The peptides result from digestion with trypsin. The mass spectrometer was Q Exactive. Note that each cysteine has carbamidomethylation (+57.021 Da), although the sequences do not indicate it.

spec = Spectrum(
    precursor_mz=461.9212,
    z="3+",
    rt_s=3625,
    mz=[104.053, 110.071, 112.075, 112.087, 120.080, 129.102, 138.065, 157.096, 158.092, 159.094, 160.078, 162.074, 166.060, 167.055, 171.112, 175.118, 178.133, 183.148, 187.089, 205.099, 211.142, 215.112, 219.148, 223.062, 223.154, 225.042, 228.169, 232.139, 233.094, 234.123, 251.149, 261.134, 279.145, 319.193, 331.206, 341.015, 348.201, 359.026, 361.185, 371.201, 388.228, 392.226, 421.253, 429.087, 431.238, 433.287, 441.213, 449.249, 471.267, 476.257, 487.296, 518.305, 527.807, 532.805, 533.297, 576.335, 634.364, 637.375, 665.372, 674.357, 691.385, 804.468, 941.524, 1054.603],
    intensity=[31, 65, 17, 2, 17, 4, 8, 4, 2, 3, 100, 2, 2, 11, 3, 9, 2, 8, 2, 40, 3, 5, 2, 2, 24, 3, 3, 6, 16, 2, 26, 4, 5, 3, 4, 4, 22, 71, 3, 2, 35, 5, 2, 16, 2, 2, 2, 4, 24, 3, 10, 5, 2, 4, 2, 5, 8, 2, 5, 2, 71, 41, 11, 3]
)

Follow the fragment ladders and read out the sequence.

The precursor at m/z 461.9212 with charge 3+ has a neutral mass of 1382.742 Da.

y ions, from the C-terminus, starting at water plus a proton (19.018):
y1 175.118: +156.100 = R
y2 232.139: +57.021 = G
y3 331.206: +99.067 = V
y4 388.228: +57.022 = G
y5 487.296: +99.068 = V
y6 634.364: +147.068 = F
y7 691.385: +57.021 = G
y8 804.468: +113.083 = L/I
y9 941.524: +137.056 = H
y10 1054.603: +113.079 = L/I
From the last y ion to the whole peptide (MH+): 329.15 = a stretch of undetermined residues

Putting the steps together: [329.15 Da]LHLGFVGVGR. This is not a full sequence. Any L could be I.

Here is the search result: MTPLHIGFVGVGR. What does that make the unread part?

329.15 Da is MTP, whose residues add up to 329.141.
Whole peptide: calculated 1382.749 Da, measured 1382.742.

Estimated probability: 99%
Peaks accounted for:
| m/z | ion |
|---|---|
| 104.05 | Imm-M |
| 110.07 | Imm-H |
| 112.09 | Imm-R-NH3 |
| 120.08 | Imm-F |
| 129.10 | int. VG-CO |
| 157.10 | int. VG |
| 158.09 | y1-NH3 |
| 171.11 | int. IG |
| 175.12 | y1 |
| 183.15 | int. PL-CO |
| 205.10 | a2 |
| 211.14 | int. PL |
| 215.11 | y2-NH3 |
| 223.15 | int. LH-CO |
| 232.14 | y2 |
| 233.09 | b2 |
| 251.15 | int. LH |
| 331.21 | y3 |
| 348.20 | int. PLH |
| 361.19 | int. GFVG |
| 371.20 | y4-NH3 |
| 388.23 | y4 |
| 421.25 | int. LHIG |
| 449.25 | int. TPLH |
| 471.27 | y9^2+ |
| 487.30 | y5 |
| 518.31 | int. PLHIG |
| 527.81 | y10^2+ |
| 576.34 | y11^2+ |
| 634.36 | y6 |
| 665.37 | int. PLHIGF |
| 674.36 | y7-NH3 |
| 691.39 | y7 |
| 804.47 | y8 |
| 941.52 | y9 |
| 1054.60 | y10 |